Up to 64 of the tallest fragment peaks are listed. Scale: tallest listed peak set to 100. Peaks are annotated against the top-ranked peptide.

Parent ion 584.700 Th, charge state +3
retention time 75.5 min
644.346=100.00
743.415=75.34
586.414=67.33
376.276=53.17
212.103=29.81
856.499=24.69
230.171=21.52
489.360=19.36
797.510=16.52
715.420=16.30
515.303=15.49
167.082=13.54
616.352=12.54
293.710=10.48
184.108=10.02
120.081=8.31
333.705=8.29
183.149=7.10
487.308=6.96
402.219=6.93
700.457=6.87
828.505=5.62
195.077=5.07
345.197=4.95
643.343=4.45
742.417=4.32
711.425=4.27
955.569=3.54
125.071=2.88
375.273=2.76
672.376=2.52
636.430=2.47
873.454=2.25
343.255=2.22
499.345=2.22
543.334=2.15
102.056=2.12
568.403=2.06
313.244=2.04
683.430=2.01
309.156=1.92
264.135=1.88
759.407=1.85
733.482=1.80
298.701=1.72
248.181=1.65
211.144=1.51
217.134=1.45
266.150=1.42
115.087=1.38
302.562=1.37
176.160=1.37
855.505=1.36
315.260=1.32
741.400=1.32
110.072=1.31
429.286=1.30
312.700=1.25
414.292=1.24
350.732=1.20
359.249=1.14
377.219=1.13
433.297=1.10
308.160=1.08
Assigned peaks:
376.276 y1 +K[+229.1629]
489.360 y2 +I
586.414 y3 +P
293.710 y3^2
700.457 y4 +N
350.732 y4^2
797.510 y5 +P
345.197 b1 +[+229.1629]-D
402.219 b2 +G
515.303 b3 +L
644.346 b4 +E
743.415 b5 +V
856.499 b6 +I
955.569 b7 +V
359.249 y1-17
568.403 y3-18
683.430 y4-17
487.308 a3
616.352 a4
715.420 a5
828.505 a6
183.149 int PI-28
184.108 int PN-28
211.144 int PI
212.103 int PN
309.156 int PNP
102.056 imm(E)
230.171 cleaved tag
Proposed peptide: [+229.1629]-DGLEVIVPNPIK[+229.1629]
Assignment confidence: 90%
Elemental formula: C75[13C]8H140N16[15N]2O22
Calculated monoisotopic mass: 1751.0599 Da
Bond coverage: 11 of 11
Protein's organism: Mus musculus
Precursor neutral mass: 1751.078 Da
Order not shown by the fragments: none

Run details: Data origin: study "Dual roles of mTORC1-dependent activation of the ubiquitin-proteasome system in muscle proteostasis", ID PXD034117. The sample under study is from Mus musculus. Digest: trypsin. Spectra were acquired on Q Exactive HF.